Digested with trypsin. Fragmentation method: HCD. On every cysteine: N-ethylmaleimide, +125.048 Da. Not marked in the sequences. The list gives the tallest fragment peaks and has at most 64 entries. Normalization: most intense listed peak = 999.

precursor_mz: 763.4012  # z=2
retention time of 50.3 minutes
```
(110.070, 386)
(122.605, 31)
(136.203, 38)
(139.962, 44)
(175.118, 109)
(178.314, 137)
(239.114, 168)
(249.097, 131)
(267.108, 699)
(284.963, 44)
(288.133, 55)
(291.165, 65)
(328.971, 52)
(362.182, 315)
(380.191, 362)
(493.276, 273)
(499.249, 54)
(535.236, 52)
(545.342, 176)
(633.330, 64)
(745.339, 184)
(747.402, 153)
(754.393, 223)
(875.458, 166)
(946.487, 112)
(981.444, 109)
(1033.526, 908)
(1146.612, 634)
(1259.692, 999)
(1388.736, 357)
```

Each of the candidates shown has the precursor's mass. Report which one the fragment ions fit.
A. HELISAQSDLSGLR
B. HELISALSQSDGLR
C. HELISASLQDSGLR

Candidate A.

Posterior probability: 0.99
Matched peaks: imm(H) = 110.070, y1 = 175.118, a2 = 239.114, b2-H2O = 249.097, b2 = 267.108, b3-H2O = 362.182, b3 = 380.191, b4 = 493.276, y5 = 545.342, b6-H2O = 633.330, y7 = 747.402, precursor-H2O^2 = 754.393, y8 = 875.458, y9 = 946.487, y10 = 1033.526, y11 = 1146.612, y12 = 1259.692, y13 = 1388.736